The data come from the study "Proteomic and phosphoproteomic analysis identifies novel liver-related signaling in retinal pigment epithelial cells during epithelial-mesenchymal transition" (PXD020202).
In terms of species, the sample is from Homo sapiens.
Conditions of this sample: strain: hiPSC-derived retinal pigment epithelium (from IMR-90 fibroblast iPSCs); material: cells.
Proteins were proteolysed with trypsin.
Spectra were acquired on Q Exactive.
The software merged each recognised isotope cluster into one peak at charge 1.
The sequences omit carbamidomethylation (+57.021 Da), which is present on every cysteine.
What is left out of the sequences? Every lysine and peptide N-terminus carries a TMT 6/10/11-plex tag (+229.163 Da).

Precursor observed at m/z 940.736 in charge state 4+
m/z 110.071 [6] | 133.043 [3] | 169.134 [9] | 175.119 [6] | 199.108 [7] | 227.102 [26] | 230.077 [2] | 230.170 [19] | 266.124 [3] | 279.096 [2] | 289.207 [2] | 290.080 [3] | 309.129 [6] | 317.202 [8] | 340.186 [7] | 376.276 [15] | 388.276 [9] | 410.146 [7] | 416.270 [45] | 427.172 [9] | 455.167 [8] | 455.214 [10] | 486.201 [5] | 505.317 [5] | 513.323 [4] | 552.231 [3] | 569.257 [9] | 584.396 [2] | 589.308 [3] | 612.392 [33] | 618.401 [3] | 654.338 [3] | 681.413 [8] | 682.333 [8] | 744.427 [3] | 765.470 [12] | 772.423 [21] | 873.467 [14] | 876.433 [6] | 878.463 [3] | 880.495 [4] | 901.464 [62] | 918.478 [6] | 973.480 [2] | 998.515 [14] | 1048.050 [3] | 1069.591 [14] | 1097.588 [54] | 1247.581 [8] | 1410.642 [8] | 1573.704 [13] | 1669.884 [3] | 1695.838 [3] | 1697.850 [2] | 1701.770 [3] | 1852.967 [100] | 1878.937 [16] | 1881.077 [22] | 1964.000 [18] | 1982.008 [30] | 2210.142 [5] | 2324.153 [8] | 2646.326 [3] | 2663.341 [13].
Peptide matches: {"SVPVCEPVPEIDNIEPSSNKDDDFLEK": 0.99}
Mods: only the fixed ones
Chemical formula: C156[13C]12H266N35[15N]3O56S
Explained intensity: 78%
Cleavages seen: 18 of 26
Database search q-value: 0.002
From protein: Activating transcription factor 7-interacting protein 1 (ATF7IP, Q6VMQ6)
Order not fixed by the main ion series: P9-I11, D12-N13, S17-D22
Peak annotations:
mz,ion
133.043,imm. C(cam)
199.108,int(EP-CO)
227.102,int(EP)
230.077,int(DN)
230.170,intact tag
289.207,a1
290.080,int(CE)
317.202,b1
340.186,int(PEI)
376.276,y1
388.276,a2
416.270,b2
455.214,int(PEID)
486.201,int(PVCE)
505.317,y2
513.323,b3
569.257,int(PEIDN)
584.396,a4
612.392,b4
618.401,y3
744.427,a5
765.470,y4
772.423,b5
873.467,a6
878.463,y11^2
880.495,y5
901.464,b6
918.478,y12-NH3^2
998.515,b7
1048.050,y14^2
1069.591,a8
1097.588,b8
1852.967,y12
1964.000,y13-H2O
1982.008,y13
2324.153,y16
2646.326,y19-NH3
2663.341,y19